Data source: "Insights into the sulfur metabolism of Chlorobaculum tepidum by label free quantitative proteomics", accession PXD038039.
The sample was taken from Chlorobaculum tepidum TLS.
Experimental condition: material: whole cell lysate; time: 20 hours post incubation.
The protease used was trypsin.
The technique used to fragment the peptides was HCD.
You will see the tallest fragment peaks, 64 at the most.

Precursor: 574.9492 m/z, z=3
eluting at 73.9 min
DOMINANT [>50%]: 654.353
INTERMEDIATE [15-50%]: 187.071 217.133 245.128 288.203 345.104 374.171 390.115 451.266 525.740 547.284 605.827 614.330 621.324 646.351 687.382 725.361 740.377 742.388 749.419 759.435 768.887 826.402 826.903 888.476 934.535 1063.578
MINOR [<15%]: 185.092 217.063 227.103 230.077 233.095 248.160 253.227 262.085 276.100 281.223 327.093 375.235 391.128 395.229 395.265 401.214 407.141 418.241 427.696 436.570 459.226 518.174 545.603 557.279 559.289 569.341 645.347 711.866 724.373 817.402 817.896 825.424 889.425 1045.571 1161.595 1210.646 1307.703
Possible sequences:
* AN[Deamidated]GGDPFEGKKPEFTK [99%]
Modifications: deamidation on N2
Elemental formula: C77H115N19O26
Theoretical neutral mass: 1721.8261 Da
Explained intensity: 49%
Bond coverage: 12 of 15
Protein: Sodium:solute symporter family protein (CT1806, Q8KBI1)
Position in protein: 348-363
Organism: Chlorobaculum tepidum
Ions assigned: {"654.353": "y11++", "621.324": "y5+", "826.903": "y15++ iso1", "934.535": "y8+", "826.402": "y15++", "768.887": "y14++", "374.171": "PFE internal", "1063.578": "y9+", "605.827": "y10++", "687.382": "PFEGKK internal", "740.377": "y13++", "749.419": "y6+", "187.071": "b2+", "345.104": "N[Deamidated]GGD internal", "230.077": "N[Deamidated]GG internal", "248.160": "y2+", "645.347": "y11-H2O++", "395.229": "y3+", "559.289": "PFEGK internal", "817.896": "y15-NH3++", "711.866": "y12++", "817.402": "y15-H2O++", "1307.703": "y11+", "1210.646": "y10+", "1045.571": "y9-H2O+"}